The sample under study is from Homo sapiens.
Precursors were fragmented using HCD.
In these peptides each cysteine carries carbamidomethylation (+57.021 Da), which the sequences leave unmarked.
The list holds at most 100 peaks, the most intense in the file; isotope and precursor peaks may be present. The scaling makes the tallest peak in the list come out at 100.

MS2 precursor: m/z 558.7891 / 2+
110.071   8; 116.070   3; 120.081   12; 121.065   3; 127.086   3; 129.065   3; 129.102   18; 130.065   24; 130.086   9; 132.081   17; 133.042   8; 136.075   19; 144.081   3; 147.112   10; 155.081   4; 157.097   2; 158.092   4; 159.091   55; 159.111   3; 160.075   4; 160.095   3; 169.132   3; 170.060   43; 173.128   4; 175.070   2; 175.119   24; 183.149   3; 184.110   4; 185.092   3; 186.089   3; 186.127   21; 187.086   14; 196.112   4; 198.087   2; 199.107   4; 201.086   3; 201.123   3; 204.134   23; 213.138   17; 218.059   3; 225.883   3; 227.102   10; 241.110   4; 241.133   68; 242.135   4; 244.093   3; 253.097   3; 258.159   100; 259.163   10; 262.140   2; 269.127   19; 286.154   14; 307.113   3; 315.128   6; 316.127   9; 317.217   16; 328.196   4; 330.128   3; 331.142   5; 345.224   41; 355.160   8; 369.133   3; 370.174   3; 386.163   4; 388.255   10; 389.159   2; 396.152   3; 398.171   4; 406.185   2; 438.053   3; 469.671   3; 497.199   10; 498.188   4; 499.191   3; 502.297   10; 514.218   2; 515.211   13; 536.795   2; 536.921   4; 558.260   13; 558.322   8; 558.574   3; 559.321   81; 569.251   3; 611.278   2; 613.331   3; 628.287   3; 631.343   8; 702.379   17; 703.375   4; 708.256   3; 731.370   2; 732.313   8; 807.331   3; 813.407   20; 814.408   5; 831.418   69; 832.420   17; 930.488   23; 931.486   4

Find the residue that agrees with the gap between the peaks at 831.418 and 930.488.
The observed gap, 99.070, agrees with the residue mass of valine (V), 99.068.

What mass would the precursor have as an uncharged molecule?
Computed: 1115.564 Da. Method: (m/z − 1.00728) × 2.

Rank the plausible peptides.
WVEAENALGK
Confidence: 99%

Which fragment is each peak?
129.10	y1-H2O
130.09	y1-NH3
147.11	y1
159.09	immonium W
160.10	immonium W iso1
204.13	y2
258.16	a2
259.16	a2 iso1
286.15	b2
315.13	int. AEN
317.22	y3
330.13	int. EAE
386.16	int. AENA
388.26	y4
502.30	y5
613.33	y6-H2O
631.34	y6
702.38	y7
813.41	y8-H2O
814.41	y8-H2O iso1
831.42	y8
832.42	y8 iso1
930.49	y9
931.49	y9 iso1

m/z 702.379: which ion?
The peak at m/z 702.379 comes from y7, that is, the last 7 residues (AENALGK), charge 1+.

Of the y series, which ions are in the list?
y1, y2, y3, y4, y5, y6, y7, y8 and y9.

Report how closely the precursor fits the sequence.
We calculate m/z 558.7878, so the error is +2.3 ppm.

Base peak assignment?
m/z 258.159 represents a2, namely the first 2 residues (WV), charge 1+, minus CO.